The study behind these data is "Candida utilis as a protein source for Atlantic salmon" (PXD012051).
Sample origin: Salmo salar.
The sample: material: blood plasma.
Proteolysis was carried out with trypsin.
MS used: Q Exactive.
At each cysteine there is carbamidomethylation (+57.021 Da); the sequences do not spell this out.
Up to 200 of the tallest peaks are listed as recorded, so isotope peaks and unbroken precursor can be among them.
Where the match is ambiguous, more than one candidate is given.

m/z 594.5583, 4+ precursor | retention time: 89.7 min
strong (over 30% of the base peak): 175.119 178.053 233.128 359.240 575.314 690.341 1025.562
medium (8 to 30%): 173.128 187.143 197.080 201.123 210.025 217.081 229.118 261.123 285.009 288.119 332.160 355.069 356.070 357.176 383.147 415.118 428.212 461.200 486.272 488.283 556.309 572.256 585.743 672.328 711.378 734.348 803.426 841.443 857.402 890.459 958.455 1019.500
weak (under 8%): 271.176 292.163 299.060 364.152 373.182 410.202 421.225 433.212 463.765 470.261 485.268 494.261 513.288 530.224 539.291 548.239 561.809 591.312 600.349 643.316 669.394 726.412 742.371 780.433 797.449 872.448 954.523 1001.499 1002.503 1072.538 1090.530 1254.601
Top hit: VEQLKQDLAPYAESLDSEALR
Certainty: 0.99
Modified residues: none
Calculated mass: 2374.2016 Da
Precursor error: +1.0 ppm
Matched intensity: 65%
Cleavages seen: 17 of 20
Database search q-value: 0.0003
What each peak is: 175.119: y1+, 359.240: y3+, 488.283: y4+, 575.314: y5+, 690.341: y6+, 803.426: y7+, 890.459: y8+, 1019.500: y9+, 1090.530: y10+, 229.118: b2+, 357.176: b3+, 470.261: b4+, 726.412: b6+, 841.443: b7+, 421.225: b7++, 954.523: b8+, 1025.562: b9+, 513.288: b9++, 561.809: b10++, 271.176: y2-NH3+, 672.328: y6-H2O+, 872.448: y8-H2O+, 1001.499: y9-H2O+, 201.123: a2+, 217.081: int(ES), 233.128: int(PY-CO), 261.123: int(PY), 288.119: int(AES), 332.160: int(APY), 364.152: int(YAE), 428.212: int(QDLA), 461.200: int(PYAE), 548.239: int(PYAES), 1002.503: y9-H2O+ 13C